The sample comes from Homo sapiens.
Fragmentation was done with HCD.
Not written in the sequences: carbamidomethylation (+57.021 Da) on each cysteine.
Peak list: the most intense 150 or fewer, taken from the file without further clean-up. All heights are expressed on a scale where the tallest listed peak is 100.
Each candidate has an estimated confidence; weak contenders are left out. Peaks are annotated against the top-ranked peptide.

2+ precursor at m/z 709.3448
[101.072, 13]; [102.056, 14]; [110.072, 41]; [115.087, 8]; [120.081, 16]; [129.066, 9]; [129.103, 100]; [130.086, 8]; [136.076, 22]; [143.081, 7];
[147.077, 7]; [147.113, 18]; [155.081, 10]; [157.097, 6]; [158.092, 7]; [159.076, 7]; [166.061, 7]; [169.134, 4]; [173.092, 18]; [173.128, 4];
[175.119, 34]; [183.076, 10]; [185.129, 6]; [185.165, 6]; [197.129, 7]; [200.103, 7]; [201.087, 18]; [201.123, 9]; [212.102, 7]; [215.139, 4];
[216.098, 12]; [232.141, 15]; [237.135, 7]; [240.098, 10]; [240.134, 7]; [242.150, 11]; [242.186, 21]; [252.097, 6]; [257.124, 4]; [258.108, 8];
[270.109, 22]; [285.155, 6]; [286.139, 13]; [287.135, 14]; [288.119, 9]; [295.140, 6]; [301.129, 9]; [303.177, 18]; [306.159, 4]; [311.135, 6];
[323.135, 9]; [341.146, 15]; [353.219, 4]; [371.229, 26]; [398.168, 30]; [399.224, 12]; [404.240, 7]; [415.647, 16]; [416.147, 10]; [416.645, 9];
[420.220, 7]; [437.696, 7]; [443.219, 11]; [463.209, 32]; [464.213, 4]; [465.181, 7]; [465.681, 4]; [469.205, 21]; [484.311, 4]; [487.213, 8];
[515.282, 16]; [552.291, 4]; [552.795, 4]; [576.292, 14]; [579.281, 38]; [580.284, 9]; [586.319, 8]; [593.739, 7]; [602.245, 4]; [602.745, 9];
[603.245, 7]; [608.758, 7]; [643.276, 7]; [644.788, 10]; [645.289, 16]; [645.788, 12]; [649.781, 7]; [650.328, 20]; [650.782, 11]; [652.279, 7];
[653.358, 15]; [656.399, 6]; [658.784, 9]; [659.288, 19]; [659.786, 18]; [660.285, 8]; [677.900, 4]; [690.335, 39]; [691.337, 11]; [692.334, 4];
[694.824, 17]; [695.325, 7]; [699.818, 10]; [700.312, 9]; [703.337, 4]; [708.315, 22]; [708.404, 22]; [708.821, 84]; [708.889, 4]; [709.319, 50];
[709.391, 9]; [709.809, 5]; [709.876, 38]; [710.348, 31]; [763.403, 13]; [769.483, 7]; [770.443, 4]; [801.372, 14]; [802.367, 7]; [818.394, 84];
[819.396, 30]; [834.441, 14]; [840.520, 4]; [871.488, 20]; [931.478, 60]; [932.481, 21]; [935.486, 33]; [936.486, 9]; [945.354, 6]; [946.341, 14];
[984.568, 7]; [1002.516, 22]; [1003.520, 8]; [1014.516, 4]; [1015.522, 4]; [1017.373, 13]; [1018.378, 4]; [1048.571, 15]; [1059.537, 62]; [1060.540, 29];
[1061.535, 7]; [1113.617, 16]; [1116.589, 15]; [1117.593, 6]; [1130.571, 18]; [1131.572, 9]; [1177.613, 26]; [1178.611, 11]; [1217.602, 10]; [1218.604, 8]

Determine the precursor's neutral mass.
That works out to 1416.675 Da: (m/z − 1.00728) × 2.

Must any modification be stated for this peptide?
None.

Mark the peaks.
{"175.119": "y1+ +R", "232.141": "y2+ +G", "303.177": "y3+ +A", "463.209": "y4+ +C", "576.292": "y5+ +L", "690.335": "y6+ +N", "818.394": "y7+ +Q", "931.478": "y8+ +I", "1002.516": "y9+ +A", "1059.537": "y10+ +G", "1130.571": "y11+ +A", "1217.602": "y12+ +S", "201.087": "b2+ +EA", "288.119": "b3+ +S", "487.213": "b6+ +AGA", "158.092": "y1-NH3+", "801.372": "y7-NH3+", "183.076": "b2-H2O+", "270.109": "b3-H2O+", "341.146": "b4-H2O+", "398.168": "b5-H2O+", "469.205": "b6-H2O+", "102.056": "a1+", "173.092": "a2+", "200.103": "internal-AGA", "216.098": "internal-SAG", "242.150": "internal-GAI", "287.135": "internal-ASAG", "101.072": "imm. Q", "464.213": "y4+ iso1", "691.337": "y6+ iso1", "692.334": "y6+ iso2", "819.396": "y7+ iso1", "932.481": "y8+ iso1", "1003.520": "y9+ iso1", "1060.540": "y10+ iso1", "1061.535": "y10+ iso2", "1131.572": "y11+ iso1", "1218.604": "y12+ iso1"}

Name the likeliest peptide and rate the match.
- EASAGAIQNLCAGR: 0.99

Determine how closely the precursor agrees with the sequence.
Against the calculated m/z of 709.3463, the error is -2.1 ppm.

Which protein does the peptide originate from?
Catenin delta-1 (CTNND1, O60716), residues 682 to 695.

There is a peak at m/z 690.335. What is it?
At m/z 690.335: y6+, corresponding to the last 6 residues (NLCAGR), charge 1+.

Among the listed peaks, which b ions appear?
b2, b3 and b6.